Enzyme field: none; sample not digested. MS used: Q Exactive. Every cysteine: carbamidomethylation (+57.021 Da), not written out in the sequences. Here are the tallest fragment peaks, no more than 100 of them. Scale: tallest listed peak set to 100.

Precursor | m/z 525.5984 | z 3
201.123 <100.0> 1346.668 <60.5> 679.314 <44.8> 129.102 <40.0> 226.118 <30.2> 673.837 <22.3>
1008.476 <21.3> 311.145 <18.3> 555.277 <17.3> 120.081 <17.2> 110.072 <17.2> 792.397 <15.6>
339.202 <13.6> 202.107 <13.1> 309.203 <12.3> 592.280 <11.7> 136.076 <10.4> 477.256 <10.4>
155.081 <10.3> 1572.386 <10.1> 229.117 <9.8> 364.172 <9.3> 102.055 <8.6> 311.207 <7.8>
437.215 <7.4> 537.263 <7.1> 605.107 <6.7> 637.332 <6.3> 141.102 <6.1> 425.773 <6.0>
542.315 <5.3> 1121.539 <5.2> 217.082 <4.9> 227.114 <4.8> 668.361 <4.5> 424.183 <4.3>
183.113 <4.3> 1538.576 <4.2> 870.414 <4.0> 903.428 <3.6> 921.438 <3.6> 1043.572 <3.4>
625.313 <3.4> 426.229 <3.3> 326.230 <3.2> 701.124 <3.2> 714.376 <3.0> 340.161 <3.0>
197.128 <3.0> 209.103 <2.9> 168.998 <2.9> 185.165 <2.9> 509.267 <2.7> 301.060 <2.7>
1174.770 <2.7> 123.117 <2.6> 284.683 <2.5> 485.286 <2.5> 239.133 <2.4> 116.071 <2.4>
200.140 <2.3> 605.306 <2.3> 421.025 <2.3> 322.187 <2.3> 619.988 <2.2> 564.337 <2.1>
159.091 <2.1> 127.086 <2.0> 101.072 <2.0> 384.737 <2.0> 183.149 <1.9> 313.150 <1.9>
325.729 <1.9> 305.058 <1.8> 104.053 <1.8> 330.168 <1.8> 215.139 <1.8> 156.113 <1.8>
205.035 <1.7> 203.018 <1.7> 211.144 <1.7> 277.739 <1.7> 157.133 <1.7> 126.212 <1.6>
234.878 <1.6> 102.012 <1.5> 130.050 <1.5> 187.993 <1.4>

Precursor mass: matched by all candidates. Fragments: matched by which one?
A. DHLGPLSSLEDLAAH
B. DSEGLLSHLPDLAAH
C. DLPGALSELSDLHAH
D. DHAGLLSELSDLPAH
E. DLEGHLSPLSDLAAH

Option C: DLPGALSELSDLHAH.

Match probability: 0.99
Interpreted peaks:
102.055 → imm. E
110.072 → imm. H
127.086 → internal PG-CO
155.081 → internal PG
183.149 → internal LP-CO
201.123 → a2
209.103 → y2-H2O
211.144 → internal LP
217.082 → internal SE
226.118 → internal PGA
227.114 → y2
229.117 → b2
239.133 → y4^2
322.187 → internal LHA
330.168 → internal LSE
339.202 → internal LPGA
340.161 → y6^2
364.172 → y3
437.215 → internal DLHA
477.256 → y4
555.277 → internal PGALSE
592.280 → y5
625.313 → y12^2
673.837 → y13^2
679.314 → y6
792.397 → y7
903.428 → y8-H2O
921.438 → y8
1008.476 → y9
1346.668 → y13